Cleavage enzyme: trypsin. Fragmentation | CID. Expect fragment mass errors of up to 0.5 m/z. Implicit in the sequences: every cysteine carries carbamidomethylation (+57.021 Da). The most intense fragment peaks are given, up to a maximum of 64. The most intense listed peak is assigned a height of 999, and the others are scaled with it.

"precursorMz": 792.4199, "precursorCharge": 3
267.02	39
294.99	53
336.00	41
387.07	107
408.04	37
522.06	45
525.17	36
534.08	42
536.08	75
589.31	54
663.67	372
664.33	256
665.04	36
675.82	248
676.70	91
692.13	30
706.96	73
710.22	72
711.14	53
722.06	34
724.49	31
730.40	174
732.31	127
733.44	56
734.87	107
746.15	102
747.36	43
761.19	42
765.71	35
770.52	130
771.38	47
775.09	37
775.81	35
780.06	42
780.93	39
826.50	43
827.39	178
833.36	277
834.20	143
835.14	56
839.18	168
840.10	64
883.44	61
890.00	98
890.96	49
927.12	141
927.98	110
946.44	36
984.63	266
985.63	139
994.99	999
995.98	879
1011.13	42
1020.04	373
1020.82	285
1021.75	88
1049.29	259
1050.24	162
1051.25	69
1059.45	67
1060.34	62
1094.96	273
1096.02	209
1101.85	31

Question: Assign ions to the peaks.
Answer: 675.82: y12 2+ | 732.31: y13 2+ +L | 833.36: y15 2+ +SD | 890.00: y16 2+ +L | 946.44: y17 2+ +L | 994.99: y18 2+ +P | 663.67: y18 3+ | 1094.96: y20 2+ +AE | 730.40: y20 3+ | 387.07: b4

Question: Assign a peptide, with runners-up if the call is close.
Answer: {"SVAEPLLSDLPSVPRPEEPQSK": "99%"}